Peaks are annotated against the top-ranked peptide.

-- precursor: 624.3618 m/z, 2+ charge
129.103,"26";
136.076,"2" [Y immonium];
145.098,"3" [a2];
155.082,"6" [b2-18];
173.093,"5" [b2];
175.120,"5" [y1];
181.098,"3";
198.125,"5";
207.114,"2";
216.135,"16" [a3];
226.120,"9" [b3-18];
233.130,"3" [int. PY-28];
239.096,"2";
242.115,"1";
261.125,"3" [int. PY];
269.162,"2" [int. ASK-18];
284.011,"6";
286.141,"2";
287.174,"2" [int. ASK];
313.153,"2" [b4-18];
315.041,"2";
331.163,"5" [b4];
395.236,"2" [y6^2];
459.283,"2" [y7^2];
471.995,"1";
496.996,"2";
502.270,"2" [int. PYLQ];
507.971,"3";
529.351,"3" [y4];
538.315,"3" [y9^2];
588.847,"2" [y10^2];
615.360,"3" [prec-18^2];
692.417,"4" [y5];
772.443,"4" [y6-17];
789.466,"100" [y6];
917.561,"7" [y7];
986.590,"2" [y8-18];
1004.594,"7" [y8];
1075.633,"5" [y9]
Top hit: ATASKPYLQLR
How sure: 0.99
Elemental formula: C56H94N16O16
Calculated monoisotopic mass: 1246.7034 Da
Precursor mass error: +4.5 ppm
Explained intensity: 79%
Species: Homo sapiens
Neutral mass: 1246.709 Da
Order not fixed by the main ion series: L8-L10

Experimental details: Source species: Homo sapiens. Fragmentation mode: HCD.